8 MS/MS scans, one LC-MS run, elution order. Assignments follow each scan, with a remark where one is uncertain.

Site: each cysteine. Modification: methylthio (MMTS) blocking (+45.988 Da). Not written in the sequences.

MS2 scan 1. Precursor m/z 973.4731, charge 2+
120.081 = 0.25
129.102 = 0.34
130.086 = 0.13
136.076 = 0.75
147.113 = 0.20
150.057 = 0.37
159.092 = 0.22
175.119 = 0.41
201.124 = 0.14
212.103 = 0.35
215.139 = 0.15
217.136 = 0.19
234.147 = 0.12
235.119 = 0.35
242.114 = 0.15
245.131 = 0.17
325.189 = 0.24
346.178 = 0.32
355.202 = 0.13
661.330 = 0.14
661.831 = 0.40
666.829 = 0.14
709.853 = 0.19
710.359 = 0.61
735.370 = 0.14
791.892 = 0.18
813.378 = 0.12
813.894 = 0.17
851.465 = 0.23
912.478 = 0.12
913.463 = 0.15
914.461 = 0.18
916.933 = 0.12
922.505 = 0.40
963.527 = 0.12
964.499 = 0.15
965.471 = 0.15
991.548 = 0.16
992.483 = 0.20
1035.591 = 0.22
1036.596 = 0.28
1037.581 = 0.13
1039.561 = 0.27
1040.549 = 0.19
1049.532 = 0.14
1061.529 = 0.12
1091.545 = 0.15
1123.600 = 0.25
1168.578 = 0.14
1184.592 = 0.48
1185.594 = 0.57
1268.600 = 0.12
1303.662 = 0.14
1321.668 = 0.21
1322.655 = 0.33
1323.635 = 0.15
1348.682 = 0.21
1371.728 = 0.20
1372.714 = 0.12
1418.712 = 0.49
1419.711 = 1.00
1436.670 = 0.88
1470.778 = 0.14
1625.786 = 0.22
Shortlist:
- LSYYPHCLASFTELVR via the M+1 peak: 0.99
Mods: only the fixed ones
Intensity explained: 45%
From protein: Glycine N-methyltransferase (Gnmt, Q9QXF8)
Taxon: Mus musculus
Fragment ions:
y1	175.12
y7	851.47
y8	922.51
y9	1035.59
y10	1184.59
y11	1321.67
y11^2	661.33
y12	1418.71
y12^2	709.85
b2	201.12
y11-H2O	1303.66
b3-H2O	346.18
imm(F)	120.08
imm(Y)	136.08
y11^2+i	661.83
y12^2+i	710.36
y9+i	1036.60
y10+i	1185.59
y12+i	1419.71

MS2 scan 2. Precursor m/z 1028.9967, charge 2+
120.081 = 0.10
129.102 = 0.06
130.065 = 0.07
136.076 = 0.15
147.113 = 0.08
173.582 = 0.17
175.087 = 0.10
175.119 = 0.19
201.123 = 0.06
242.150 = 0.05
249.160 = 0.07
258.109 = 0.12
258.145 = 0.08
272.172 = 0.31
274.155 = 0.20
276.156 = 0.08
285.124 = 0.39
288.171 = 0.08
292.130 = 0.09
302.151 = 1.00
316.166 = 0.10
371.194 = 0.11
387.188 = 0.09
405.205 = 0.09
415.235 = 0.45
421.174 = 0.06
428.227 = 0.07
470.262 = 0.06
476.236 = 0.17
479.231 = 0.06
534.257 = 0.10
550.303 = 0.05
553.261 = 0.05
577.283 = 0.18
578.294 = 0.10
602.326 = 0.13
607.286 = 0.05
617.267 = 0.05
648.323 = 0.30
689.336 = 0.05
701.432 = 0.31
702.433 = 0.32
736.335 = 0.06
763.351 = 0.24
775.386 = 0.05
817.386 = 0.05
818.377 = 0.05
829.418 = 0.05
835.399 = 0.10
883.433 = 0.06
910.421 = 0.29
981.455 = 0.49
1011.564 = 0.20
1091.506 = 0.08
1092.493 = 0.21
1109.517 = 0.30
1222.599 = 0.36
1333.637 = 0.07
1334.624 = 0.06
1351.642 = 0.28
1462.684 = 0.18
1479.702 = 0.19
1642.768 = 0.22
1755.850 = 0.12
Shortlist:
- VW(+15.99)LYQELQAFDATAEEK: 0.75
Fragment ions:
y1	147.11
y2	276.16
y3	405.21
y4	476.24
y5	577.28
y6	648.32
y7	763.35
y8	910.42
y9	981.46
y10	1109.52
y11	1222.60
y12	1351.64
y13	1479.70
y14	1642.77
y15	1755.85
b2	302.15
b3	415.24
b4	578.29
b6	835.40
y1-H2O	129.10
y2-H2O	258.15
y3-H2O	387.19
y10-H2O	1091.51
y10-NH3	1092.49
y12-H2O	1333.64
y12-NH3	1334.62
b5-NH3	689.34
b6-H2O	817.39
b6-NH3	818.38
a2	274.16
a4	550.30
internal LQ	242.15
internal QE	258.11
internal W(+15.99)L-CO	288.17
internal YQ	292.13
internal W(+15.99)L	316.17
internal QEL	371.19
internal YQE	421.17
internal W(+15.99)LY	479.23
internal LYQE	534.26
internal W(+15.99)LYQ	607.29
imm(F)	120.08
imm(Y)	136.08

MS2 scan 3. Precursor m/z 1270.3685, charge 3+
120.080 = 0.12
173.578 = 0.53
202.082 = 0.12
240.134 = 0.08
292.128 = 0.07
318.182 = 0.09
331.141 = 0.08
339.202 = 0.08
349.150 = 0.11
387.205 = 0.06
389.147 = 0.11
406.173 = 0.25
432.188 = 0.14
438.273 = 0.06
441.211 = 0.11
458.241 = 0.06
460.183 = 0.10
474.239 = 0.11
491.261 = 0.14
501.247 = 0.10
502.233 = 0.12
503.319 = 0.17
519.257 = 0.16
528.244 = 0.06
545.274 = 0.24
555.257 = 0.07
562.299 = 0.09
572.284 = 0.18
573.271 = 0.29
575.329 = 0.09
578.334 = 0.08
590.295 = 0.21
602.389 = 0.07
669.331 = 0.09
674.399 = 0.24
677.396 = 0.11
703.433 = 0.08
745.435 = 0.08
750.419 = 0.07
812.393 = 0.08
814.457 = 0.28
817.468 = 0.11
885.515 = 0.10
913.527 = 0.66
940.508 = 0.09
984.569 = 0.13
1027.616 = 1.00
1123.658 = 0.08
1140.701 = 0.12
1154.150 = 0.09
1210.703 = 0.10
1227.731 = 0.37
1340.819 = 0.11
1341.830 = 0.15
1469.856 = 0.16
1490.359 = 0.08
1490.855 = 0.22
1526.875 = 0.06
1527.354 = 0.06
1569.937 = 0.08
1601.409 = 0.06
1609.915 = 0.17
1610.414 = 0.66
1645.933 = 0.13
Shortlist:
- NSFGLAPAAPLQVHVPLSPN(+0.98)QTVEISLPLNTVGSVLK: 0.55
- NSFGLAPAAPLQVHVPLSPNQ(+0.98)TVEISLPLNTVGSVLK: 0.20
The doubt is over which residue is modified.
Fragment ions, taking the likeliest candidate:
y5	503.32
y6	602.39
y7	703.43
y8	817.47
y10	1027.62
y11	1140.70
y12	1227.73
y13	1340.82
y14	1469.86
y22^2	1154.15
y28^2	1490.86
y31^2	1610.41
y32^2	1645.93
b2	202.08
b3	349.15
b4	406.17
b5	519.26
b6	590.30
y9-NH3	913.53
y12-NH3	1210.70
y31-H2O^2	1601.41
b3-H2O	331.14
b4-NH3	389.15
b5-H2O	501.25
b5-NH3	502.23
b6-H2O	572.28
b6-NH3	573.27
b7-H2O	669.33
b9-NH3	812.39
b19-NH3^2	940.51
a5	491.26
a6	562.30
internal APA	240.13
internal SFG	292.13
internal FGL	318.18
internal PLQ	339.20
internal PLQV	438.27
internal PLQVH	575.33
internal PAAPLQ	578.33
internal PLQVHV	674.40
imm(F)	120.08
y13+i	1341.83

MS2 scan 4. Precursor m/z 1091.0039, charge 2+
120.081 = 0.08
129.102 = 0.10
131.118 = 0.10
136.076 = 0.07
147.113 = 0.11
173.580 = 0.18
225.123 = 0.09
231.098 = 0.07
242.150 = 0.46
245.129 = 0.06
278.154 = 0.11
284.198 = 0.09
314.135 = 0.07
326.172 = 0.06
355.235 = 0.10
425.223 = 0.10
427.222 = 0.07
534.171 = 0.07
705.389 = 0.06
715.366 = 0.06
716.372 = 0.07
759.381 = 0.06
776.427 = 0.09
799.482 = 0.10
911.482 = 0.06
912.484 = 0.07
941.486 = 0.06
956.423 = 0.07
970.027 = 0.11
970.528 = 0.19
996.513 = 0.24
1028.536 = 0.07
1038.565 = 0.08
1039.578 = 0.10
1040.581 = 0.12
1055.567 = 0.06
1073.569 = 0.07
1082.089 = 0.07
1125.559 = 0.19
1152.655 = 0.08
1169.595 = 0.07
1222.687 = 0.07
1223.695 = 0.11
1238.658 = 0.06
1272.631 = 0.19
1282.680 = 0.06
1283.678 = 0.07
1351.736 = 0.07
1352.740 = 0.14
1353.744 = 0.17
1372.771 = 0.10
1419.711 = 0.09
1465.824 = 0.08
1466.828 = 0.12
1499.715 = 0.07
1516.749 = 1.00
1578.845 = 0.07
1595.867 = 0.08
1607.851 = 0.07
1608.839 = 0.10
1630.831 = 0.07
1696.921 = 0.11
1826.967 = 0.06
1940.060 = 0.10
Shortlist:
- TTEACLPFFEGYASVLSGSR: 0.90
Mods: only the fixed ones
Intensity explained: 32%
From protein: Secretoglobin family 2B member 20 (Scgb2b20, Q9JI02)
Taxon: Mus musculus
Fragment ions:
y7	705.39
y8	776.43
y10	996.51
y11	1125.56
y12	1272.63
y13	1419.71
y14	1516.75
y2-NH3	245.13
y14-NH3	1499.72
b3-H2O	314.14
b5-H2O	534.17
imm(F)	120.08
imm(Y)	136.08

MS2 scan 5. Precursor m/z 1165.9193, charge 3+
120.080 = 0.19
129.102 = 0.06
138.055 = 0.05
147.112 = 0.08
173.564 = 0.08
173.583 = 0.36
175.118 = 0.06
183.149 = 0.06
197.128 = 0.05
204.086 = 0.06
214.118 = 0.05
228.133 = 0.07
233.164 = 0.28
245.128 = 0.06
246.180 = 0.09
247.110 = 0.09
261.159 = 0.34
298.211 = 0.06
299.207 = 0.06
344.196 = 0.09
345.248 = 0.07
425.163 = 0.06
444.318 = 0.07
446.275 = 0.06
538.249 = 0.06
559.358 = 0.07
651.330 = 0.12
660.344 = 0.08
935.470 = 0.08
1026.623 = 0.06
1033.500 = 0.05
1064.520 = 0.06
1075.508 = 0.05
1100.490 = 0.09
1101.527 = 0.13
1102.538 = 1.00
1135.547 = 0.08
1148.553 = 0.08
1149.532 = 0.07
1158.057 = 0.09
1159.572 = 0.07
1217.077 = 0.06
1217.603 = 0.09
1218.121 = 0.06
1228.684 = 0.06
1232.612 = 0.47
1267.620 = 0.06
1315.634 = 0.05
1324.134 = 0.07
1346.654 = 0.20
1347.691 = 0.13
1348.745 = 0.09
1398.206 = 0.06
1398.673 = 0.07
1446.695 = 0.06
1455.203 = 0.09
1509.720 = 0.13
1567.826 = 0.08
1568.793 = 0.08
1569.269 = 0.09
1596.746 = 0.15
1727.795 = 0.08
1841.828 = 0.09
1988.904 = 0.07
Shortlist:
- LFVGGLNFNTDEQALEDHFSSFGPISEVVVVK via the M+1 peak: 0.30
- LFVGGLNFNTDEQ(+0.98)ALEDHFSSFGPISEVVVVK: 0.10
Fragment ions, taking the likeliest candidate:
y1	147.11
y2	246.18
y3	345.25
y4	444.32
y10	1026.62
y24^2	1324.13
b2	261.16
y1-H2O	129.10
y24-NH3^2	1315.63
a2	233.16
parent-H2O^3	1159.57
imm(F)	120.08

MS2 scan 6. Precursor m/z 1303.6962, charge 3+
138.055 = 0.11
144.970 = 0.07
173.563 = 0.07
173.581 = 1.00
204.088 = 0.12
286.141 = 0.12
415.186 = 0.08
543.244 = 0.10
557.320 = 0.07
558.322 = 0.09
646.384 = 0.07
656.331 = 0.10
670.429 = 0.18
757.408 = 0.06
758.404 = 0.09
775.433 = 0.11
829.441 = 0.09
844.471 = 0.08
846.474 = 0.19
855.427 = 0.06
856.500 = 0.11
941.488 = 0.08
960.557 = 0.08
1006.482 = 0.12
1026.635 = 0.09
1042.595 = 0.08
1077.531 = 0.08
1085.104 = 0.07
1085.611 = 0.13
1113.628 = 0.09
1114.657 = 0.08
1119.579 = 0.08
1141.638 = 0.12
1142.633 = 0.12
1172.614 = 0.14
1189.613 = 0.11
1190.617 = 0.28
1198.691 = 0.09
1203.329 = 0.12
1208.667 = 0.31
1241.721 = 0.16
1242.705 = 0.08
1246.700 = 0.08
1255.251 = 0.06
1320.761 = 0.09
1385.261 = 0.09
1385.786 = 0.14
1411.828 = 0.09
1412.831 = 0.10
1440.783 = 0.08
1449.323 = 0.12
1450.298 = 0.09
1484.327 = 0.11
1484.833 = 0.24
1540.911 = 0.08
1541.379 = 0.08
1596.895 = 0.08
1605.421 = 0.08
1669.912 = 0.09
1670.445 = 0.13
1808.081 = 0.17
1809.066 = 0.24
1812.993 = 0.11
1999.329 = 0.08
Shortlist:
- GDIPSTEQLAQEMLIISHHPSLVAVQSGLWPALLTR via the M+1 peak: 0.45
- GDIPSTEQLAQEMLIISHHPSLVAVQ(+0.98)SGLWPALLTR: 0.05
- GDIPSTEQLAQ(+0.98)EMLIISHHPSLVAVQSGLWPALLTR: 0.05
Fragment ions, taking the likeliest candidate:
y6	670.43
y7	856.50
y10	1113.63
y10^2	557.32
y11	1241.72
y13	1411.83
y20^2	1085.10
y21^2	1141.64
y27^2	1484.33
b3	286.14
b22-H2O^2	1190.62
y20^2+i	1085.61
y13+i	1412.83
y27^2+i	1484.83

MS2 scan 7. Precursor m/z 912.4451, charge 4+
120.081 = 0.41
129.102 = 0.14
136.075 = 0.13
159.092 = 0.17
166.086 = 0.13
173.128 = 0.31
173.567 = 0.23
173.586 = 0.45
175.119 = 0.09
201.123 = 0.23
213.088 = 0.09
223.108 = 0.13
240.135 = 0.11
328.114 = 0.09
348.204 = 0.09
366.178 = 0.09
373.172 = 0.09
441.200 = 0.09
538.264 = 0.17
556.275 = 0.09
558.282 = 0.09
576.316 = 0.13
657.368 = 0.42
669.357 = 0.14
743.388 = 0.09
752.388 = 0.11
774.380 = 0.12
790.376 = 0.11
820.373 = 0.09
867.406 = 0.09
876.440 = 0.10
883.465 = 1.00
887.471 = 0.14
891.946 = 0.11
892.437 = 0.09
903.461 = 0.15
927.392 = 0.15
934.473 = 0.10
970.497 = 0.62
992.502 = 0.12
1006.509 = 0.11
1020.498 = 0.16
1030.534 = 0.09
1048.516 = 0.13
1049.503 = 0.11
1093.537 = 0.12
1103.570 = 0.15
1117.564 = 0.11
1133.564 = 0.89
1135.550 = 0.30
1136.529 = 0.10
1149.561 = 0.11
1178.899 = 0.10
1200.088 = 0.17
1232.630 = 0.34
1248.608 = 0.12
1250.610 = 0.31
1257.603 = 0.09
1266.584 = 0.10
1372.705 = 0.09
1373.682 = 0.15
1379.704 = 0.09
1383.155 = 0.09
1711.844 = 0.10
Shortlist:
- LSGDWNPLHIDPDFASVAGFEKPILHGLCTFGF: 0.90
Mods: only the fixed ones
Intensity explained: 44%
From protein: Peroxisomal multifunctional enzyme type 2 (Hsd17b4, P51660)
Taxon: Mus musculus
Fragment ions:
y1	166.09
y2	223.11
y8	927.39
y11	1250.61
y15	1711.84
y16^2	891.95
y22^2	1200.09
y23^2	1257.60
y24^3	876.44
y31^3	1149.56
b2	201.12
b4	373.17
b9	1020.50
b10	1133.56
b11	1248.61
y10-H2O	1135.55
y25-H2O^2	1373.68
b3-H2O	240.14
b10-H2O^2	558.28
a2	173.13
a9	992.50
internal DPD	328.11
internal PLH	348.20
internal HID	366.18
internal IDPD	441.20
internal PLHID	576.32
imm(F)	120.08
imm(W)	159.09

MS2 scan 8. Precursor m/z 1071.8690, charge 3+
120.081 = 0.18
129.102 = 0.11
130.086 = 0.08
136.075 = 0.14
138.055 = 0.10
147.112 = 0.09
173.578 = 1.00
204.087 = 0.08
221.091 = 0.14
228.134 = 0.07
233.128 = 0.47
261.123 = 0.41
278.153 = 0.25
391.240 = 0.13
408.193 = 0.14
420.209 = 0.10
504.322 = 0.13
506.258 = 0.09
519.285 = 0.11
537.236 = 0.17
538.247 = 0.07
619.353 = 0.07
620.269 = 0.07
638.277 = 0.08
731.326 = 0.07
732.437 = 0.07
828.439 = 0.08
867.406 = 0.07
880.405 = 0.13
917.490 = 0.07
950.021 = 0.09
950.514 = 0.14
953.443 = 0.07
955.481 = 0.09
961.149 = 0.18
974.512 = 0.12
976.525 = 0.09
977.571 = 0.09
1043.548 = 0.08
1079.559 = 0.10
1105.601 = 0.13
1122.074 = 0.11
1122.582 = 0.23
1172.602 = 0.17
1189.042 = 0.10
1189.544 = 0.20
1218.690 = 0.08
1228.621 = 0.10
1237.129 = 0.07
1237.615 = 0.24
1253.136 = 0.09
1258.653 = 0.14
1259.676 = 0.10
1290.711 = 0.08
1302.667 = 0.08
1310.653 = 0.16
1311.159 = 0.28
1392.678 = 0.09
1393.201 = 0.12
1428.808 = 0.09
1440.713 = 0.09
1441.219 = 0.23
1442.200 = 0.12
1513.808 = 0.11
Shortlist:
- YGIPYFETSAAN(+0.98)GTNISHAIEMLLDLIMK: 0.85
- YGIPYFETSAANGTN(+0.98)ISHAIEMLLDLIMK: 0.15
The doubt is over which residue is modified.
Mods: deamidation on N12
Intensity explained: 44%
From protein: Ras-related protein Rab-27A (Rab27a, Q9ERI2)
Taxon: Mus musculus
Fragment ions, taking the likeliest candidate:
y1	147.11
y2	278.15
y3	391.24
y4	504.32
y5	619.35
y6	732.44
y9	1105.60
y10	1218.69
y13	1513.81
y17^2	950.02
y21^2	1122.07
y22^2	1172.60
y23^2	1237.13
y24^2	1310.65
y26^2	1440.71
b2	221.09
y1-H2O	129.10
y1-NH3	130.09
y2-NH3	261.12
y23-NH3^2	1228.62
b8-H2O	953.44
internal PYF	408.19
internal PYFE	537.24
imm(F)	120.08
imm(Y)	136.08
y21^2+i	1122.58
y24^2+i	1311.16
y26^2+i	1441.22

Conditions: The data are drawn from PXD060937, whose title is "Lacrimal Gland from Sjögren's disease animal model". Organism of origin: Mus musculus. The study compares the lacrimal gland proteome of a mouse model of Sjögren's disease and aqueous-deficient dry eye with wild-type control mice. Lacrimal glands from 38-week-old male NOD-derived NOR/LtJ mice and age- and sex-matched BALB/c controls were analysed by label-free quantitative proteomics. The sample: material: lacrimal gland; strain: BALB/c; health: healthy control; time: 38 weeks of age; extract: urea lysate, S-Trap tryptic digest. Peptides were produced with trypsin as the protease. Recorded with HCD fragmentation (instrument: Orbitrap Fusion ETD).